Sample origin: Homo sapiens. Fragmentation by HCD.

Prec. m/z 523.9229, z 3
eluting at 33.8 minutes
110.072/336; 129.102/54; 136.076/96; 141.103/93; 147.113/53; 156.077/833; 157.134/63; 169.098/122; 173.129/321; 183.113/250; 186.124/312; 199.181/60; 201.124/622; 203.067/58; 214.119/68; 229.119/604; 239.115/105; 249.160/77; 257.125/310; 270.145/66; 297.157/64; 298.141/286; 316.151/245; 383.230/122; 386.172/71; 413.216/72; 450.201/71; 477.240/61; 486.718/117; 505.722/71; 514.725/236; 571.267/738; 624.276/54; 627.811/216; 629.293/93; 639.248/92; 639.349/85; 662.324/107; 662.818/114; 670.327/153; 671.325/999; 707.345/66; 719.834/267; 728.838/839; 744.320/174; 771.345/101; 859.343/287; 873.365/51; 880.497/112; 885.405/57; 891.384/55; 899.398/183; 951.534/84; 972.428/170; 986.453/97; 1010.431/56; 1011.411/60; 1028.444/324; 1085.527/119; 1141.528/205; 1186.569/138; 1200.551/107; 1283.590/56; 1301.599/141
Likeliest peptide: IDSLLENDRQQ(deam)TH - more likely than not / IDSLLENDRQ(deam)QTH - less likely
The site of the modification is ambiguous.
From protein: Clusterin (CLU, P10909); Position in protein: 159-171; Organism: Homo sapiens; Neutral mass: 1568.747 Da
Interpreted peaks (first sequence): imm H = 110.072 | y1 = 156.077 | a2 = 201.124 | DS internal = 203.067 | b2 = 229.119 | y2-H2O = 239.115 | y2 = 257.125 | b3-H2O = 298.141 | b3 = 316.151 | y3 = 386.172 | y7 2+ = 450.201 | y8-H2O 2+ = 505.722 | y8 2+ = 514.725 | y9 2+ = 571.267 | y10 2+ = 627.811 | y11-H2O 2+ = 662.324 | y11-NH3 2+ = 662.818 | y5 = 670.327 | y11 2+ = 671.325 | y12-H2O 2+ = 719.834 | y12 2+ = 728.838 | y7 = 899.398 | y8-H2O = 1010.431 | y8-NH3 = 1011.411 | y8 = 1028.444 | y9 = 1141.528